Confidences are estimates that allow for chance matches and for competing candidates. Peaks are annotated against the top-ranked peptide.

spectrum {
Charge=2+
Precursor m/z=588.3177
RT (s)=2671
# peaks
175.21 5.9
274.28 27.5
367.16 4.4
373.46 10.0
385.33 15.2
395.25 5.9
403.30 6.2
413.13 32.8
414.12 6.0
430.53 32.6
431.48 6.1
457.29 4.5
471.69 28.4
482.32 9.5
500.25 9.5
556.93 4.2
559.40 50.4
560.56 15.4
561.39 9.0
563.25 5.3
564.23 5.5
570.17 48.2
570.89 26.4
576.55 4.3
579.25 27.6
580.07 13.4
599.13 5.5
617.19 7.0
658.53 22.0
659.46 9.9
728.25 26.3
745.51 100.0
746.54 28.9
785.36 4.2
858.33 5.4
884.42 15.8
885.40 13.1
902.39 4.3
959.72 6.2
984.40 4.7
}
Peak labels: 175.21 = y1; 274.28 = y2; 430.53 = y4; 559.40 = y5; 658.53 = y6; 745.51 = y7; 959.72 = y9; 785.36 = b8-18; 403.30 = a4; 373.46 = y3 or y7(2+); 579.25 = precursor-18(2+); 560.56 = y5 isotope; 659.46 = y6 isotope
Ranked matches:
1) ESTISVEGVVR (secure)
Formula: C49H86N14O19 | Theoretical neutral mass: 1174.6194 Da | Precursor error: +1.3 ppm | Backbone bonds with an ion: 7 of 10 | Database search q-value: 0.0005

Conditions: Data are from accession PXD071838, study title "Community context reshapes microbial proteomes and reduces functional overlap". Digested with trypsin. Fragmentation used: CID. Fragment m/z values are accurate only to about 0.5.